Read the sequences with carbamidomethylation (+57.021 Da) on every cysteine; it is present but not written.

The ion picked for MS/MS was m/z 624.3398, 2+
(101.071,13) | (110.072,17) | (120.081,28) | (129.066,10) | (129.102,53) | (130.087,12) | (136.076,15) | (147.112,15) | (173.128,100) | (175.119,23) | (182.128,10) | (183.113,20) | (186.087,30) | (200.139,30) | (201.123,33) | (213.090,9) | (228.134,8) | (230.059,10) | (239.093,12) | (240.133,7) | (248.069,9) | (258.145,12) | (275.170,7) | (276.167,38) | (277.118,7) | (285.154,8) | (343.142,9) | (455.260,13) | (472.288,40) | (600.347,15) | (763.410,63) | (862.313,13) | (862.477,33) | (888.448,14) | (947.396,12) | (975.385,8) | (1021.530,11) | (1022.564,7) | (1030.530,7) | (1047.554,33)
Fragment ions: immonium Q 101.071; immonium Y 136.076; a(2) 173.128; y(1) 175.119; b(2)-H2O 183.113; internal GQ 186.087; internal QV-CO 200.139; b(2) 201.123; internal QV 228.134; b(3)-H2O 240.133; b(3) 258.145; internal GQV 285.154; y(4)-NH3 455.260; y(4) 472.288; y(5) 600.347; y(6) 763.410; y(7) 862.477; y(9)-NH3 1030.530; y(9) 1047.554
Call: SIGQVYQPSIR
Posterior probability: 99%
Alternative assignments: none
Molecular formula: C55H90N16O17
Mass error: -1.6 ppm
Share of listed intensity explained: 62%
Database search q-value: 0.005
Observed mass: 1246.665 Da

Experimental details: Species of origin: Dreissena polymorpha. Proteins were cut into peptides with trypsin. Acquired on Q Exactive HF.